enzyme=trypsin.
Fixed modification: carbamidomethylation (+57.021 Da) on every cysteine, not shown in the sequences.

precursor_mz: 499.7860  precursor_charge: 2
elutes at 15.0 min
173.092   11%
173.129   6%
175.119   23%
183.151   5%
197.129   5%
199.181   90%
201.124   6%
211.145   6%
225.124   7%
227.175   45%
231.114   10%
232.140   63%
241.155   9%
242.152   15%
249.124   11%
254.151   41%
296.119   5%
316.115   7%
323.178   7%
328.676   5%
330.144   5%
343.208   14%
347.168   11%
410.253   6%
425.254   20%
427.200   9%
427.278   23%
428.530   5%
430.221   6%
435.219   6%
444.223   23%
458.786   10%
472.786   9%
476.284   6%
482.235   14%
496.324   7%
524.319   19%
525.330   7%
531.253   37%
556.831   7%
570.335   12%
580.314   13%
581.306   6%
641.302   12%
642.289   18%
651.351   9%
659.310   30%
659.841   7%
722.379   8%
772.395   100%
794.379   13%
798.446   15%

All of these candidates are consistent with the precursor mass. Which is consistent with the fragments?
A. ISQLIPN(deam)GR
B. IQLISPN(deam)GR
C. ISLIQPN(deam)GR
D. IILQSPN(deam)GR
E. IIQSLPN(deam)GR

D, peptide IILQSPN(deam)GR.

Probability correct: 99%
Fragment matches:
y1+: 175.119
a2+: 199.181
b2+: 227.175
y2+: 232.140
int. LQ: 242.152
y3-NH3+: 330.144
y3+: 347.168
y4+: 444.223
y5+: 531.253
y6-H2O+: 641.302
y6-NH3+: 642.289
y6+: 659.310
y7+: 772.395